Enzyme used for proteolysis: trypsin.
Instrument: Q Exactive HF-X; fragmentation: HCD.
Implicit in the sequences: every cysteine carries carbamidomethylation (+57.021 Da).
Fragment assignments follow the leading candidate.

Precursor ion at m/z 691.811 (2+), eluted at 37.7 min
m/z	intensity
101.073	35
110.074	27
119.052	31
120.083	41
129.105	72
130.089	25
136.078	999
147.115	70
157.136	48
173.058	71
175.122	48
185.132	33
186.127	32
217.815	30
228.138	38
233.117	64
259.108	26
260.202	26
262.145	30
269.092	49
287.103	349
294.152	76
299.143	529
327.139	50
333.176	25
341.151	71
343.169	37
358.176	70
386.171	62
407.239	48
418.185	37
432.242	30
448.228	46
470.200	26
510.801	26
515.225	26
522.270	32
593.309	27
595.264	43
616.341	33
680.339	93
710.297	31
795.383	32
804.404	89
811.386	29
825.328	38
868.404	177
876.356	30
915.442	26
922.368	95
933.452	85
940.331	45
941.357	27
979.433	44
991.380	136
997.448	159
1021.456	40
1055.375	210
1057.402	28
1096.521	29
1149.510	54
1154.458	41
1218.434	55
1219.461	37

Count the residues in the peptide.
13 amino acid residues.

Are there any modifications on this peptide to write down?
Reportable modification: yes; oxidation on M12.

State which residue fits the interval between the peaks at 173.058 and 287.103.
A residue mass of 114.043, that of asparagine (N), matches the observed gap of 114.045.

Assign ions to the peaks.
y1 147.115 | y2 294.152 | y3 407.239 | y4 522.270 | y5 593.309 | y6 680.339 | y7 811.386 | y8 868.404 | y9 997.448 | y10 1096.521 | b2 173.058 | b3 287.103 | b4 386.171 | y1-H2O 129.105 | y1-NH3 130.089 | y6-CH4SO 616.341 | y8-CH4SO 804.404 | y9-CH4SO 933.452 | y9-H2O 979.433 | b3-H2O 269.092 | a3 259.108 | a4 358.176 | internal-NVE 343.169

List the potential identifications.
DGNVEGMSADIM[Oxidation]K
Chance of being right: 0.99

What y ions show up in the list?
y1, y2, y3, y4, y5, y6, y7, y8, y9 and y10.

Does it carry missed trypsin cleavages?
Missed cleavages: none.

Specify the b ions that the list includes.
b2, b3 and b4.

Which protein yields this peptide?
Copper-sensing transcriptional repressor CsoR (csoR, A0A1D2K309, Brochothrix thermosphacta), residues 80 to 92.